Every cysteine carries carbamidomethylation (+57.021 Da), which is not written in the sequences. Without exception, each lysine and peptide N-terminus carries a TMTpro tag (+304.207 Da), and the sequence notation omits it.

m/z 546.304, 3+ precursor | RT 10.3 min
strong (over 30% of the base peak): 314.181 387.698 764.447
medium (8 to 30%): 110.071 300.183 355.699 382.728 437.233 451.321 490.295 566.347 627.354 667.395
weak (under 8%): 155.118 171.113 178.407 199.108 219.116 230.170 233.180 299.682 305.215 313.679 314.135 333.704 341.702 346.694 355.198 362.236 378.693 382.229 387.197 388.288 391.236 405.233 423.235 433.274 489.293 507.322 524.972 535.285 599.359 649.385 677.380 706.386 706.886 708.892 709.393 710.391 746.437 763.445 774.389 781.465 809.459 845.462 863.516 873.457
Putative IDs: {"GAGHM(+15.99)VPTDK": "confident, 99%"}
Monoisotopic mass: 1635.8900 Da
Intensity explained: 77%
Source protein: Lysosomal protective protein (CTSA, P10619)
Position in protein: 454-463
Species: Homo sapiens
Precursor neutral mass: 1635.890 Da
Stretches of unproven order: none
Fragment ions:
| m/z | ion |
|---|---|
| 314.18 | b4++ |
| 387.70 | b5++ |
| 764.45 | y4 |
| 490.30 | b3 |
| 627.35 | b4 |
| 667.40 | y3 |
| 451.32 | y1 |
| 566.35 | y2 |
| 382.73 | y4++ |
| 110.07 | imm(H) |
| 437.23 | b6++ |
| 863.52 | y5 |
| 710.39 | b5-CH4SO |
| 774.39 | b5 |
| 599.36 | a4 |
| 746.44 | y4-H2O |
| 809.46 | b6-CH4SO |
| 305.22 | cleaved tag |
| 433.27 | b2 |
| 873.46 | b6 |
| 171.11 | int PT-CO |
| 524.97 | p-CH4SO+++ |
| 199.11 | int PT |
| 649.39 | y3-H2O |
| 378.69 | b5-H2O++ |
| 845.46 | a6 |
| 314.14 | int PTD |
| 362.24 | b1 |

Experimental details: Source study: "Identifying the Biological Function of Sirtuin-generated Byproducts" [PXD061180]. Organism: Homo sapiens. Sample details: strain: HCT116; material: cell lysate; extract: soluble fraction after 48-58 °C heat gradient; multiplexed treatments: water control, O-acetyl-ADP-ribose, ADP-ribose, nicotinamide, NAD, AMP (1 mM each). Proteolysis: trypsin. The mass spectrometer used was Orbitrap Fusion Lumos, with HCD as the fragmentation method.